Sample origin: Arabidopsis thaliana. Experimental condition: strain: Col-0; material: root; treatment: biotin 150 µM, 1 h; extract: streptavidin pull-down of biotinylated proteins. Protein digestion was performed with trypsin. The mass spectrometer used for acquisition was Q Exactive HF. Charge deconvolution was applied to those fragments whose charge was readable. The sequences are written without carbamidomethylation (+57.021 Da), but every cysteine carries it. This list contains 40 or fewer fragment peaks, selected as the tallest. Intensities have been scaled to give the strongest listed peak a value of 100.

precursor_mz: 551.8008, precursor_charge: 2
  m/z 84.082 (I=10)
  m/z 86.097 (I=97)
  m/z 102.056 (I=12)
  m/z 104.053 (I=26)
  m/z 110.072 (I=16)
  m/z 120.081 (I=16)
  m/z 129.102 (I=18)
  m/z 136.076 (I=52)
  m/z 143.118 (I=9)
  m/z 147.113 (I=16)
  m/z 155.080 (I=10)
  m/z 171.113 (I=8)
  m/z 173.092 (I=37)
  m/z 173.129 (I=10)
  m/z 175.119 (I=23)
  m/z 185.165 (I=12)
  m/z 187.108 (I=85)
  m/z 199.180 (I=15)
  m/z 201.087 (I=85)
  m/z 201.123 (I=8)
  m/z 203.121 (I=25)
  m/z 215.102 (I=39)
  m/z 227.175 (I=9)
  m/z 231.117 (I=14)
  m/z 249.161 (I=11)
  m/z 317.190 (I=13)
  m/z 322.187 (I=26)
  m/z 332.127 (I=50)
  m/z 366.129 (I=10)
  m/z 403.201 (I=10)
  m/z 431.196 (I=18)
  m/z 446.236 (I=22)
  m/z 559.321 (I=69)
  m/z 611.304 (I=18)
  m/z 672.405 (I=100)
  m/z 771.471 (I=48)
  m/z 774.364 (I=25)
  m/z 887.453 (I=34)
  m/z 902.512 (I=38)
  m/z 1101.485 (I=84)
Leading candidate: AEMVILEAAR, 99%
PTMs: none | Elemental formula: C47H83N13O15S | Calculated monoisotopic mass: 1101.5852 Da | Mass error: +1.6 ppm | Intensity explained: 58% | Backbone bonds with an ion: 7 of 9 | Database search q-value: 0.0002 | Protein: Coatomer subunit gamma (At4g34450, Q0WW26) | Position in protein: 268-277 | Precursor neutral mass: 1101.587 Da
Fragment annotation: y_1 = 175.119 | y_3 = 317.190 | y_4 = 446.236 | y_5 = 559.321 | y_6 = 672.405 | y_7 = 771.471 | y_8 = 902.512 | b_2 = 201.087 | b_3 = 332.127 | b_4 = 431.196 | a_2 = 173.092 | a_4 = 403.201 | internal IL-CO = 199.180 | internal MV-CO = 203.121 | internal IL = 227.175 | internal MV = 231.117 | imm. L/I = 86.097 | imm. E = 102.056 | imm. M = 104.053